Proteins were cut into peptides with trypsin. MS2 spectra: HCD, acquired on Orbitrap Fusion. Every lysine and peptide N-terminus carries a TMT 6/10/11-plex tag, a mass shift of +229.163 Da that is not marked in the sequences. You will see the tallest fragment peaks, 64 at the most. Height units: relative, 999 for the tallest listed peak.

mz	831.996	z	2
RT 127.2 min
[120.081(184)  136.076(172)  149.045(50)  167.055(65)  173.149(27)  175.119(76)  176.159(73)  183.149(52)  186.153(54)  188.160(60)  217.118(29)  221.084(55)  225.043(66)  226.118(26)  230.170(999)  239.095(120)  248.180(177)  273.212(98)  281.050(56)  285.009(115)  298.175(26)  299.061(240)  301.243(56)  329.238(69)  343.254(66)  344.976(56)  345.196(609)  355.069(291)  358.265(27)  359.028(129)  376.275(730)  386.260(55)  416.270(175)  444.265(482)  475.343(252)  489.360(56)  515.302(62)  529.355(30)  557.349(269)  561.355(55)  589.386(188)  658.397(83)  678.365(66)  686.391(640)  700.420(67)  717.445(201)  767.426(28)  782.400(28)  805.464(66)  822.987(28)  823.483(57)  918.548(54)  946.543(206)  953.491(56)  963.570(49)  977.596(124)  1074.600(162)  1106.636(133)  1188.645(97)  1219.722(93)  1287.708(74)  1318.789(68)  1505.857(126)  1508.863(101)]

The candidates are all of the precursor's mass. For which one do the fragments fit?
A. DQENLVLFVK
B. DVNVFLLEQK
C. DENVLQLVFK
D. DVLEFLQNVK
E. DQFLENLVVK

Answer: D
The number of matched b and y ions is 6 for A, 6 for B, 4 for C, 16 for D and 6 for E.

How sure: very strong, 99%
Interpreted peaks:
* 376.275 = y1
* 475.343 = y2
* 589.386 = y3
* 717.445 = y4
* 977.596 = y6
* 1106.636 = y7
* 1219.722 = y8
* 1318.789 = y9
* 345.196 = b1
* 444.265 = b2
* 557.349 = b3
* 686.391 = b4
* 946.543 = b6
* 1074.600 = b7
* 1188.645 = b8
* 1287.708 = b9
* 358.265 = y1-H2O
* 700.420 = y4-NH3
* 416.270 = a2
* 529.355 = a3
* 658.397 = a4
* 918.548 = a6
* 822.987 = p-H2O^2+
* 823.483 = p-NH3^2+
* 120.081 = F immonium
* 230.170 = intact tag